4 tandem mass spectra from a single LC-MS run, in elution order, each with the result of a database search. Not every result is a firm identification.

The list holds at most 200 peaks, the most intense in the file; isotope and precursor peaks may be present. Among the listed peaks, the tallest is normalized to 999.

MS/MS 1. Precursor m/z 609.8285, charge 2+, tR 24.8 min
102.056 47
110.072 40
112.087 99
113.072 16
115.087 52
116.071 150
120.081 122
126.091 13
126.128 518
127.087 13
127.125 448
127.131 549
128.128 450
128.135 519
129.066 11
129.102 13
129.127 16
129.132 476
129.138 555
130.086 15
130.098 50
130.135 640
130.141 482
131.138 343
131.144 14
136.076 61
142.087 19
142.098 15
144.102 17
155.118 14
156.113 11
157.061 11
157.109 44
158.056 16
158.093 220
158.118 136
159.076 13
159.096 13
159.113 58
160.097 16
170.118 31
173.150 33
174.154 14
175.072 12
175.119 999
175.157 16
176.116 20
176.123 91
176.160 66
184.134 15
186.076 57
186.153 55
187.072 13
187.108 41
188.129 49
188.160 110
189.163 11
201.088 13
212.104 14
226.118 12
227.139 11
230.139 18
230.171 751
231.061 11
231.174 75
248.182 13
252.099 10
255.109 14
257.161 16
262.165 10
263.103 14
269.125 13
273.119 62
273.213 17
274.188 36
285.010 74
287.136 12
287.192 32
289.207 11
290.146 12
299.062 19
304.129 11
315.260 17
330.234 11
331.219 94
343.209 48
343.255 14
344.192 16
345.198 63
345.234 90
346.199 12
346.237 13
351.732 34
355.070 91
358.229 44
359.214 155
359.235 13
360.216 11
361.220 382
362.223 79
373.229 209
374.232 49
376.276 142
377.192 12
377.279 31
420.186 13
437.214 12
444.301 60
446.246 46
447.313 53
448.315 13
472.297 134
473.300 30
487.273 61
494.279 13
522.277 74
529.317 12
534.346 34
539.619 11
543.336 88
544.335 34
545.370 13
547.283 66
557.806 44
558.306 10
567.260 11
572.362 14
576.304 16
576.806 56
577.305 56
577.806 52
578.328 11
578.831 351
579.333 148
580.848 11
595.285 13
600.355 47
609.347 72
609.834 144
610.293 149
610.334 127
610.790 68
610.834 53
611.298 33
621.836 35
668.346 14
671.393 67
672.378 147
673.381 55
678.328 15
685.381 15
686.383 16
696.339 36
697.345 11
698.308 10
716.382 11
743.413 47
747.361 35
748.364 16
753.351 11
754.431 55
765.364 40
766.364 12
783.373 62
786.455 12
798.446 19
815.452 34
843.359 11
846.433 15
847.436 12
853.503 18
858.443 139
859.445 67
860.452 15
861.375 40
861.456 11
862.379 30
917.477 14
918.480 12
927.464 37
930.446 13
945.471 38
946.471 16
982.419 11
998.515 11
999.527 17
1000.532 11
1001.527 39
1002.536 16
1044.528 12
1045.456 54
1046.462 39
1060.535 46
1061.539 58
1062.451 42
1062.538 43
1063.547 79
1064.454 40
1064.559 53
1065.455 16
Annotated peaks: 175.119 -> y1, 274.188 -> y2, 361.220 -> y3, 547.283 -> y5, 747.361 -> y7, 846.433 -> y8, 373.229 -> b1, 472.297 -> b2, 543.336 -> b3, 672.378 -> b4, 743.413 -> b5, 858.443 -> b6, 945.471 -> b7, 157.109 -> y1-H2O, 158.093 -> y1-NH3, 257.161 -> y2-NH3, 343.209 -> y3-H2O, 344.192 -> y3-NH3, 927.464 -> b7-H2O, 345.234 -> a1, 444.301 -> a2, 917.477 -> a7, 609.834 -> precursor++, 102.056 -> imm E, 112.087 -> imm R-NH3, 230.171 -> whole tag, 126.128 -> reporter, 127.125 -> reporter, 127.131 -> reporter, 128.128 -> reporter, 128.135 -> reporter, 129.127 -> reporter, 129.132 -> reporter, 129.138 -> reporter, 130.135 -> reporter, 130.141 -> reporter, 131.138 -> reporter, 131.144 -> reporter, 159.096 -> y1-NH3 iso1, 176.123 -> y1 iso1, 231.174 -> whole tag iso1, 346.237 -> a1 iso1, 362.223 -> y3 iso1, 374.232 -> b1 iso1, 473.300 -> b2 iso1, 544.335 -> b3 iso1, 610.334 -> precursor++ iso1, 610.834 -> precursor++ iso2, 673.381 -> b4 iso1, 748.364 -> y7 iso1, 847.436 -> y8 iso1, 859.445 -> b6 iso1, 860.452 -> b6 iso2, 861.456 -> b6 iso3, 918.480 -> a7 iso1, 946.471 -> b7 iso1
Shortlist:
  [+229.1629]-E[+14.0157]VAEADSVR (high, 90%)

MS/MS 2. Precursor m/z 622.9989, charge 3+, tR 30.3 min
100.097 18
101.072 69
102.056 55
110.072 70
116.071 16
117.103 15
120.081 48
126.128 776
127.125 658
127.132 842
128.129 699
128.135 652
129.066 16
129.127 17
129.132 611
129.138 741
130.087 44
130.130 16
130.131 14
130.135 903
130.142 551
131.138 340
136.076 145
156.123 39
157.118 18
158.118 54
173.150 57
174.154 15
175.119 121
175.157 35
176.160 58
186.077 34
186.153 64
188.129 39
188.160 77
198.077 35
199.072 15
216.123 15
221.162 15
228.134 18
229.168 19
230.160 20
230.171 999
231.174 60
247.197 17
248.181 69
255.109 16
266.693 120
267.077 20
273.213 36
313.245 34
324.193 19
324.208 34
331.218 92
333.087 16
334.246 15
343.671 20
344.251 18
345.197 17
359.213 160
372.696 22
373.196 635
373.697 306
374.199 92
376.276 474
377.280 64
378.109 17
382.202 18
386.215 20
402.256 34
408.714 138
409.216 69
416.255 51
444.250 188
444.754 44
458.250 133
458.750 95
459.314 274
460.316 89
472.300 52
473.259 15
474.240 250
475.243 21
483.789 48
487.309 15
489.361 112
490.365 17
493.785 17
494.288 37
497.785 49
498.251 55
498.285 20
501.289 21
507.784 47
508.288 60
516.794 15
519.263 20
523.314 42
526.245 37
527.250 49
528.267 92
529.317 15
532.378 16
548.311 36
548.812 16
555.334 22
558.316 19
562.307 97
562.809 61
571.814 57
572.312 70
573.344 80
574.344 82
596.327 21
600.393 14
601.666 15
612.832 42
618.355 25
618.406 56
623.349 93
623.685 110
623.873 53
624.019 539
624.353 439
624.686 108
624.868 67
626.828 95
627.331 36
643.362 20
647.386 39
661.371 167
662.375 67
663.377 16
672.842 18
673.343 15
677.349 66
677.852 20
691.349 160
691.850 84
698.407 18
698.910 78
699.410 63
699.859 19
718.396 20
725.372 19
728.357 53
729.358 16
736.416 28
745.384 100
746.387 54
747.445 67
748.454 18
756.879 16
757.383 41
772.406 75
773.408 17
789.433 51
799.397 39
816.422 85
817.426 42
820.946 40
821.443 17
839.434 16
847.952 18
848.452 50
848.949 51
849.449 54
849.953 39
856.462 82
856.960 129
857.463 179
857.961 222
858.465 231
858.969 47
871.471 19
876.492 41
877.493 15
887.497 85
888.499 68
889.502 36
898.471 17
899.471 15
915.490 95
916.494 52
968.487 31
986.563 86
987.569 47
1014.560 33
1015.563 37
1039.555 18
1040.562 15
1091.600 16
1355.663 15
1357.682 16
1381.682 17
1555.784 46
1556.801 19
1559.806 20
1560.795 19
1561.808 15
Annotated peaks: 376.276 -> y1, 523.314 -> y2, 725.372 -> y4, 745.384 -> b4, 373.196 -> b4++, 816.422 -> b5, 408.714 -> b5++, 915.490 -> b6, 458.250 -> b6++, 1014.560 -> b7, 507.784 -> b7++, 571.814 -> b8++, 672.842 -> b10++, 459.314 -> y2-CH4SO, 574.344 -> y3-CH4SO, 661.371 -> y4-CH4SO, 789.433 -> y5-CH4SO, 888.499 -> y6-CH4SO, 987.569 -> y7-CH4SO, 728.357 -> b4-NH3, 799.397 -> b5-NH3, 898.471 -> b6-NH3, 887.497 -> a6, 986.563 -> a7, 601.666 -> precursor-CH4SO+++, 101.072 -> imm Q, 120.081 -> imm F, 230.171 -> whole tag, 126.128 -> reporter, 127.125 -> reporter, 127.132 -> reporter, 128.129 -> reporter, 128.135 -> reporter, 129.127 -> reporter, 129.132 -> reporter, 129.138 -> reporter, 130.130 -> reporter, 130.131 -> reporter, 130.135 -> reporter, 130.142 -> reporter, 131.138 -> reporter, 231.174 -> whole tag iso1, 373.697 -> b4++ iso1, 374.199 -> b4++ iso2, 377.280 -> y1 iso1, 409.216 -> b5++ iso1, 458.750 -> b6++ iso1, 460.316 -> y2-CH4SO iso1, 508.288 -> b7++ iso1, 572.312 -> b8++ iso1, 662.375 -> y4-CH4SO iso1, 663.377 -> y4-CH4SO iso2, 673.343 -> b10++ iso1, 729.358 -> b4-NH3 iso1, 746.387 -> b4 iso1, 817.426 -> b5 iso1, 889.502 -> y6-CH4SO iso1, 899.471 -> b6-NH3 iso1, 916.494 -> b6 iso1, 1015.563 -> b7 iso1
Shortlist:
  [+229.1629]-RFD[-18.0106]DAVVQSDM[+15.9949]K[+229.1629] (low, 45%)
  [+229.1629]-RFDD[-18.0106]AVVQSDM[+15.9949]K[+229.1629] (low, 45%)
These differ only in where the modification sits.

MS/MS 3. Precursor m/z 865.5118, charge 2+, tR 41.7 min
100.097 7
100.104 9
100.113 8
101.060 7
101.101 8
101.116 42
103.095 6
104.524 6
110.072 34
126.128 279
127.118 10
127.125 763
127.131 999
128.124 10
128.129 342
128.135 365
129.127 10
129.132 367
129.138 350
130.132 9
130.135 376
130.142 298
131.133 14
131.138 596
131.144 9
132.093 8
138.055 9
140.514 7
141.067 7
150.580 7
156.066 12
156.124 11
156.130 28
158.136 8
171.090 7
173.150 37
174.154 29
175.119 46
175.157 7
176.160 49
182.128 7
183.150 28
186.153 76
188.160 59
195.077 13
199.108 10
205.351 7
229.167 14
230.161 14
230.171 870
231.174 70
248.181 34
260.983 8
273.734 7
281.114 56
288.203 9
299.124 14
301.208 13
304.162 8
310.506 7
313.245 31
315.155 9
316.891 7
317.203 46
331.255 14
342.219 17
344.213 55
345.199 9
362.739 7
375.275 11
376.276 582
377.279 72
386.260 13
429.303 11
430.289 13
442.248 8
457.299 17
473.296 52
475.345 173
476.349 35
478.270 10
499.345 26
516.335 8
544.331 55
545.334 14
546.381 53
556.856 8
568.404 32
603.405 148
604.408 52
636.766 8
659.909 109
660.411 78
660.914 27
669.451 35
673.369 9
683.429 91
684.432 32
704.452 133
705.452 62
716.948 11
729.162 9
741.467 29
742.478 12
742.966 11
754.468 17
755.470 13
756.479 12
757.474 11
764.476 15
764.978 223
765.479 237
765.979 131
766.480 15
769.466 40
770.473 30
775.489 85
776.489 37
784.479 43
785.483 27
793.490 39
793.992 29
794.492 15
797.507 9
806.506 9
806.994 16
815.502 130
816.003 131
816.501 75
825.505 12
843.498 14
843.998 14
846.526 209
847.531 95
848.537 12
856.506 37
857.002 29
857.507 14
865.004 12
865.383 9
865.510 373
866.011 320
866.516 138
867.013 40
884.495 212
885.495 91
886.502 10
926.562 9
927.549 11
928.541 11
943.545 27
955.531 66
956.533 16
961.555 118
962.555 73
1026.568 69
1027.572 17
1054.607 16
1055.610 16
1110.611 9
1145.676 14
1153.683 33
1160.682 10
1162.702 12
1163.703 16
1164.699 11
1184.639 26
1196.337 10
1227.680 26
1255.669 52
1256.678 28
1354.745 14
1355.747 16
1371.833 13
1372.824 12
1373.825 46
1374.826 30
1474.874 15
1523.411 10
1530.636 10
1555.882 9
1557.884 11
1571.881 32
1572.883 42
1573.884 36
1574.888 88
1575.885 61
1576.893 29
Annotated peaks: 376.276 -> y1, 475.345 -> y2, 546.381 -> y3, 603.405 -> y4, 704.452 -> y5, 775.489 -> y6, 846.526 -> y7, 961.555 -> y8, 769.466 -> b4, 884.495 -> b5, 955.531 -> b6, 478.270 -> b6++, 1026.568 -> b7, 1184.639 -> b9, 1255.669 -> b10, 1354.745 -> b11, 943.545 -> y8-H2O, 741.467 -> a4, 1227.680 -> a10, 856.506 -> precursor-H2O++, 865.510 -> precursor++, 230.171 -> whole tag, 126.128 -> reporter, 127.118 -> reporter, 127.125 -> reporter, 127.131 -> reporter, 128.124 -> reporter, 128.129 -> reporter, 128.135 -> reporter, 129.127 -> reporter, 129.132 -> reporter, 129.138 -> reporter, 130.132 -> reporter, 130.135 -> reporter, 130.142 -> reporter, 131.133 -> reporter, 131.138 -> reporter, 131.144 -> reporter, 231.174 -> whole tag iso1, 377.279 -> y1 iso1, 476.349 -> y2 iso1, 604.408 -> y4 iso1, 705.452 -> y5 iso1, 770.473 -> b4 iso1, 776.489 -> y6 iso1, 847.531 -> y7 iso1, 848.537 -> y7 iso2, 857.002 -> precursor-H2O++ iso1, 857.507 -> precursor-H2O++ iso2, 866.011 -> precursor++ iso1, 866.516 -> precursor++ iso2, 867.013 -> precursor++ iso3, 885.495 -> b5 iso1, 886.502 -> b5 iso2, 956.533 -> b6 iso1, 962.555 -> y8 iso1, 1027.572 -> b7 iso1, 1256.678 -> b10 iso1, 1355.747 -> b11 iso1
Shortlist:
  [+229.1629]-TPIK[+100.0160]DAATGAVK[+229.1629] (high, 90%)

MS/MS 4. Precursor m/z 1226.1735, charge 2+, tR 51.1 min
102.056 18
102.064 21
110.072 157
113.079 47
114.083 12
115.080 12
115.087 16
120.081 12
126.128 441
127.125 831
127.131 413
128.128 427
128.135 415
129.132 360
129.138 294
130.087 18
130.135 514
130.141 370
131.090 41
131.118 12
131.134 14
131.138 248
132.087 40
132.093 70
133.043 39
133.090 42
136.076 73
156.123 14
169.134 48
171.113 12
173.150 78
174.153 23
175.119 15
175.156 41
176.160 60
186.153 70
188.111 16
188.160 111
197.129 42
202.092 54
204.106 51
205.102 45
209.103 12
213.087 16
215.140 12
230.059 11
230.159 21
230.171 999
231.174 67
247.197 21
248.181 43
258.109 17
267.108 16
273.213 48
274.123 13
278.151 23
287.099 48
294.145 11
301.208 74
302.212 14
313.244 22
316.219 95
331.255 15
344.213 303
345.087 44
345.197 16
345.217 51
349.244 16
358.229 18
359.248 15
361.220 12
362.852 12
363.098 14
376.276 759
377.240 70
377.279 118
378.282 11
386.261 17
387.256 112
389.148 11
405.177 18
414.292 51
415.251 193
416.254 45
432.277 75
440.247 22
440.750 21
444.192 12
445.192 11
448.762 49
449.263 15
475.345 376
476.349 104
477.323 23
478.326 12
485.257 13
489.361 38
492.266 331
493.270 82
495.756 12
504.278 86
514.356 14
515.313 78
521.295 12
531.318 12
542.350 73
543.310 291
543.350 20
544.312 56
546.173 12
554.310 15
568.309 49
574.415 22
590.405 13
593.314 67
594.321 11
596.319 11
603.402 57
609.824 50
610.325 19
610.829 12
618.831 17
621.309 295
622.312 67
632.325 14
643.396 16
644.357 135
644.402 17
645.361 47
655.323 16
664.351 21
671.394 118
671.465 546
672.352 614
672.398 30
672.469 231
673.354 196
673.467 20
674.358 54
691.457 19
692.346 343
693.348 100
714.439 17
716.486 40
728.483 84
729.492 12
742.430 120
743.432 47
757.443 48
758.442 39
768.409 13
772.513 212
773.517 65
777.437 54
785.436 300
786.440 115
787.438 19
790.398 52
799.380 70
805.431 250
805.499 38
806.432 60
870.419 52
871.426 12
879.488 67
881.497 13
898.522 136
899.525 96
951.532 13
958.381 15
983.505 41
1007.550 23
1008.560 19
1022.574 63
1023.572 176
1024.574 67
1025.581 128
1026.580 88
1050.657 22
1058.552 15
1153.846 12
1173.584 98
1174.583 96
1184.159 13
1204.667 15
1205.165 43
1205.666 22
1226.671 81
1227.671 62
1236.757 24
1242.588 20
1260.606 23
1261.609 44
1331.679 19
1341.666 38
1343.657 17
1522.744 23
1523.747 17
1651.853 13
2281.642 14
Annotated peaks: 376.276 -> y1, 475.345 -> y2, 574.415 -> y3, 671.465 -> y4, 772.513 -> y5, 344.213 -> b1, 415.251 -> b2, 543.310 -> b3, 672.352 -> b4, 785.436 -> b5, 898.522 -> b6, 1058.552 -> b7, 1173.584 -> b8, 1260.606 -> b9, 1522.744 -> b11, 359.248 -> y1-NH3, 655.323 -> b4-NH3, 768.409 -> b5-NH3, 881.497 -> b6-NH3, 1341.666 -> b10-H2O, 316.219 -> a1, 387.256 -> a2, 515.313 -> a3, 644.357 -> a4, 757.443 -> a5, 169.134 -> internal-PV-CO, 197.129 -> internal-PV, 258.109 -> internal-QE, 274.123 -> internal-LC[+57.0215], 345.087 -> internal-C[+57.0215]DS-H2O, 363.098 -> internal-C[+57.0215]DS, 389.148 -> internal-LC[+57.0215]D, 102.056 -> imm E, 133.043 -> imm C(cam), 136.076 -> imm Y, 230.171 -> whole tag, 126.128 -> reporter, 127.125 -> reporter, 127.131 -> reporter, 128.128 -> reporter, 128.135 -> reporter, 129.132 -> reporter, 129.138 -> reporter, 130.135 -> reporter, 130.141 -> reporter, 131.134 -> reporter, 131.138 -> reporter, 231.174 -> whole tag iso1, 345.217 -> b1 iso1, 377.279 -> y1 iso1, 378.282 -> y1 iso2, 416.254 -> b2 iso1, 476.349 -> y2 iso1, 544.312 -> b3 iso1, 645.361 -> a4 iso1, 672.469 -> y4 iso1, 673.354 -> b4 iso1, 673.467 -> y4 iso2, 674.358 -> b4 iso2, 758.442 -> a5 iso1, 773.517 -> y5 iso1, 786.440 -> b5 iso1, 787.438 -> b5 iso2, 899.525 -> b6 iso1, 1174.583 -> b8 iso1, 1261.609 -> b9 iso1, 1523.747 -> b11 iso1
Shortlist:
  [+229.1629]-NAQEILC[+57.0215]DSVYRTPVVK[+229.1629] as its M+1 isotope (high, 90%)

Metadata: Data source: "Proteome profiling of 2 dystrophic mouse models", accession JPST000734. The analysed material came from Mus musculus. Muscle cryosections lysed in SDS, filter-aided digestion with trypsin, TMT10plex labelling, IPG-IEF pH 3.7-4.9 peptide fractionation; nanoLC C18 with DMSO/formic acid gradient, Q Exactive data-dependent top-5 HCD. Sample conditions: strain: C57BL/6 background; material: tibialis anterior muscle; health: mixed: healthy and Duchenne muscular dystrophy models; time: 80 weeks of age; multiplexed genotypes: wild type, mdx, mdx52 (3 mice each); fraction: IEF fraction 39. Proteins were proteolysed with trypsin. Tandem mass spectra were obtained on Q Exactive by means of HCD fragmentation.